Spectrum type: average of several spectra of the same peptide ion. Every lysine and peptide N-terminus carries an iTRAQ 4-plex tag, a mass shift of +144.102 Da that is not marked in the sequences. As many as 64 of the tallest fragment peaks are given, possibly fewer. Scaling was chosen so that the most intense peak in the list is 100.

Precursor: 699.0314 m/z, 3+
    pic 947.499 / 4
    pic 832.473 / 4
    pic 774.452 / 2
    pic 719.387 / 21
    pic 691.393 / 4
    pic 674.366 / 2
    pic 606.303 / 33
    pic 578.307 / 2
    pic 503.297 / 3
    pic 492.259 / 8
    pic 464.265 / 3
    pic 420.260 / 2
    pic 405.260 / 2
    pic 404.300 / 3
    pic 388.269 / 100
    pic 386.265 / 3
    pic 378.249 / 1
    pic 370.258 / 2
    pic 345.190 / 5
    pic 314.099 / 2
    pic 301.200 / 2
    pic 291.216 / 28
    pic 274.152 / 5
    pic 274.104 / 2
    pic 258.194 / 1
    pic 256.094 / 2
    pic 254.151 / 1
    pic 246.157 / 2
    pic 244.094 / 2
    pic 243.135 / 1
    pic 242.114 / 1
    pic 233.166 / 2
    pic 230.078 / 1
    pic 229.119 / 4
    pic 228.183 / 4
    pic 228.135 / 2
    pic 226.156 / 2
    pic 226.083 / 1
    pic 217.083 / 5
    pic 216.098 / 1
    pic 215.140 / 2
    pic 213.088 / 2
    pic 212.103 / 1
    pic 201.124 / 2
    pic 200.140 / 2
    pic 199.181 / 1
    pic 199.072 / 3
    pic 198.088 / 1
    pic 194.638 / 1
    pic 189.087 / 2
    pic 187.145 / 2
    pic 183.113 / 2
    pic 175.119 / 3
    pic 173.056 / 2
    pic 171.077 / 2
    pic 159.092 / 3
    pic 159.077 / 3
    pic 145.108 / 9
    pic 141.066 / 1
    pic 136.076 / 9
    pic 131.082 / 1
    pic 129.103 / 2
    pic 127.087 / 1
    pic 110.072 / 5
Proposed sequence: EAFNLLDTDGTGTIDPK
Confidence: confident, 99%
Also possible: -
Mods: only the fixed ones; Chemical formula: C86[13C]6H147N21[15N]2O32; Monoisotopic mass: 2094.0724 Da; Order taken from the database: T8-T11, G12-I14
Fragment matches:
131.082 internal-GT-CO
141.066 internal-GT-H2O
145.108 tag ion
159.077 internal-GT
173.056 internal-DG
187.145 internal-TI-CO
189.087 internal-DT-CO
194.638 y2++
198.088 internal-GTG-H2O
199.072 internal-DT-H2O
200.140 internal-NL-CO
201.124 internal-LD-CO
213.088 internal-DP
215.140 internal-TI
216.098 internal-GTG
217.083 internal-DT
228.135 internal-NL
229.119 internal-LD
246.157 a1+
256.094 internal-TDG-H2O
274.104 internal-TDG
274.152 b1+
291.216 y1+
345.190 b2+
370.258 y2-H2O+
388.269 y2+
464.265 a3+
492.259 b3+
503.297 y3+
578.307 a4+
606.303 b4+
691.393 a5+
719.387 b5+
774.452 y6+
832.473 b6+
947.499 b7+

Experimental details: The material is from Plasmodium falciparum. Fragmented using HCD.